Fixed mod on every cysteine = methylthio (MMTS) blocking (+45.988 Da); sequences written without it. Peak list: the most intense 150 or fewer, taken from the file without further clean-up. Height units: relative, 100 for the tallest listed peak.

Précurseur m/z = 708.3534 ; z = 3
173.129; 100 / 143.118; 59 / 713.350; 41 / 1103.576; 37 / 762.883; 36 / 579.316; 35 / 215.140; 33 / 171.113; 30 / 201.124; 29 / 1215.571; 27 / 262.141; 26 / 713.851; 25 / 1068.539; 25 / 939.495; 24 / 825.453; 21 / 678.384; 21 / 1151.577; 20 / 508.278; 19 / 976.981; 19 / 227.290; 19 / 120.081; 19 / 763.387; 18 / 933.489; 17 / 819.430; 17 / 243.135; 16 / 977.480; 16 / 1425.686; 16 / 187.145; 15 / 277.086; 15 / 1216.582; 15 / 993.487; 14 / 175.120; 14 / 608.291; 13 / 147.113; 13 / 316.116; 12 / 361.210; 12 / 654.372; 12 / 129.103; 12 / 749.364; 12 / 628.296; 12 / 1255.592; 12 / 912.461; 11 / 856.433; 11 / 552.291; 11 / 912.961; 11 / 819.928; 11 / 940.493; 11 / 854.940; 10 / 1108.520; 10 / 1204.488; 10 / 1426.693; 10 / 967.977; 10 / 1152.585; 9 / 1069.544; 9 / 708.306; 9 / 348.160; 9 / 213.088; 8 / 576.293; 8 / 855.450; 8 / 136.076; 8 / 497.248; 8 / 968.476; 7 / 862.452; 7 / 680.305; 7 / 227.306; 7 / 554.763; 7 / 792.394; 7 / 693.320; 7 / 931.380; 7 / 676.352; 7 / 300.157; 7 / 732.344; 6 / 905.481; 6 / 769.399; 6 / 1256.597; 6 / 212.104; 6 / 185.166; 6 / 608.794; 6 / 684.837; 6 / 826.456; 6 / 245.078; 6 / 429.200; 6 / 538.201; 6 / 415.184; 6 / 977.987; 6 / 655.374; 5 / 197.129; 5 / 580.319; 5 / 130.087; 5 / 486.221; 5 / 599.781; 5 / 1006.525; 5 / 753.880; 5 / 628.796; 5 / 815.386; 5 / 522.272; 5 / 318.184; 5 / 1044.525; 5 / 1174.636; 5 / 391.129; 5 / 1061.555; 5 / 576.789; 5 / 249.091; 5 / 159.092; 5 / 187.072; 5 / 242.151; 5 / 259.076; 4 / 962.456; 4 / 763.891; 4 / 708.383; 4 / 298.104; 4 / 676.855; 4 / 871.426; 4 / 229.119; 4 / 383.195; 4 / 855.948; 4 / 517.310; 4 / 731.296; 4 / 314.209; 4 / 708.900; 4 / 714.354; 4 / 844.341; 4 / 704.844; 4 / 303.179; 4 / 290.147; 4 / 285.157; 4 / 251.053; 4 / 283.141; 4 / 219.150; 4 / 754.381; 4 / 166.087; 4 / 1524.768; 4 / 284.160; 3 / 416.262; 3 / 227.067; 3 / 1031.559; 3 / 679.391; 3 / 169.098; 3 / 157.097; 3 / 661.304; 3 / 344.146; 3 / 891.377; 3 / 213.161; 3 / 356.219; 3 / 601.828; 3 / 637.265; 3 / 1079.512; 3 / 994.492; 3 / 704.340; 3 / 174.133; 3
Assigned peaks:
- y1 +R, 175.120
- y2 +Q, 303.179
- y3 +L, 416.262
- y4 +T, 517.310
- y5 +H, 654.372
- y6 +D, 769.399
- y7 +S, 856.433
- y8 +H, 993.487
- y8^2, 497.248
- y9 +D, 1108.520
- y9^2, 554.763
- y10 +F, 1255.592
- y10^2, 628.296
- y11^2 +L, 684.837
- y12 +G, 1425.686
- y12^2, 713.350
- y13 +V, 1524.768
- y13^2, 762.883
- y14^2 +L, 819.430
- y15^2 +A, 854.940
- y16^2 +D, 912.461
- y17^2 +E, 976.981
- b2 +AV, 171.113
- b3 +E, 300.157
- b4 +D, 415.184
- b5 +A, 486.221
- y12-H2O^2, 704.340
- y12-NH3^2, 704.844
- y13-H2O^2, 753.880
- y17-H2O^2, 967.977
- a2, 143.118
- internal EDA-H2O, 298.104
- internal EDA, 316.116
- internal GLF, 318.184
- internal VED, 344.146
- internal EDAL, 429.200
- imm(F), 120.081
- y10^2 iso1, 628.796
- y5 iso1, 655.374
- y12^2 iso1, 713.851
- y12^2 iso2, 714.354
- y13-H2O^2 iso1, 754.381
- y13^2 iso1, 763.387
- y13^2 iso2, 763.891
- y14^2 iso1, 819.928
- y16^2 iso1, 912.961
- y17-H2O^2 iso1, 968.476
- y17^2 iso1, 977.480
- y17^2 iso2, 977.987
- y8 iso1, 994.492
- y10 iso1, 1256.597
- y12 iso1, 1426.693
Rank 1: AVEDALVGLFDHSDHTLQR
Posterior probability: 99%
Elemental formula: C92H143N27O31 | Theoretical neutral mass: 2122.0443 Da | Share of listed intensity explained: 38% | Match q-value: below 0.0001 | Neutral mass: 2122.038 Da | Order not fixed by the main ion series: A1-V2

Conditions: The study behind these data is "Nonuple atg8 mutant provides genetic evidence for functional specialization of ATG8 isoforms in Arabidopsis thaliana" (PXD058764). Taxonomy: Arabidopsis thaliana. Sample details: strain: Col-0; material: seedlings, 7-day-old; extract: streptavidin pull-down of biotinylated proteins, on-bead trypsin digest. Proteolytic enzyme: trypsin. Spectra were acquired by HCD fragmentation; the instrument was Orbitrap Exploris 480.